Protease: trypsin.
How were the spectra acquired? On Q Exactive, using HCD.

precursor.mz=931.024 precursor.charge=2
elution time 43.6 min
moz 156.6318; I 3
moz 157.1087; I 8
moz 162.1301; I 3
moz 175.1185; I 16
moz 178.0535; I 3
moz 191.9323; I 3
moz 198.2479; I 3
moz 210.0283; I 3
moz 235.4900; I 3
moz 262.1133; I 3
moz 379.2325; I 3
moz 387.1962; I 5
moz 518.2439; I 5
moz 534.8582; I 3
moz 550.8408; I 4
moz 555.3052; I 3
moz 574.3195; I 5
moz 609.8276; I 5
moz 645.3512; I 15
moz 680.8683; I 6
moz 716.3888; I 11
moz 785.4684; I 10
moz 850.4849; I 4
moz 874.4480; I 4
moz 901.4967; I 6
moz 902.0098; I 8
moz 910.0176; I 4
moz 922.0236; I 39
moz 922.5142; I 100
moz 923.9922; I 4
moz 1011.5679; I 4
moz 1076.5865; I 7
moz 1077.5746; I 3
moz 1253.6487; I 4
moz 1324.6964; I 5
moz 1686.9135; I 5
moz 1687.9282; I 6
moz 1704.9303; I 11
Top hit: RPALVAGGGAPEAAAAAALAR
Match probability: 0.99
Modifications: none; Formula: C80H137N27O24; Backbone bonds with an ion: 11 of 20; Measured neutral mass: 1860.033 Da
Assigned peaks: precursor-NH3++ at 922.5142 | precursor-H2O++ at 922.0236 | y1 at 175.1185 | b15++ at 645.3512 | b17++ at 716.3888 | y20 at 1704.9303 | y9 at 785.4684 | y1-H2O at 157.1087 | b12 at 1076.5865 | y20-NH3 at 1687.9282 | b16++ at 680.8683 | b20 at 1686.9135 | b14++ at 609.8276 | y16 at 1324.6964 | b13++ at 574.3195 | b10 at 850.4849 | y11 at 1011.5679 | y15 at 1253.6487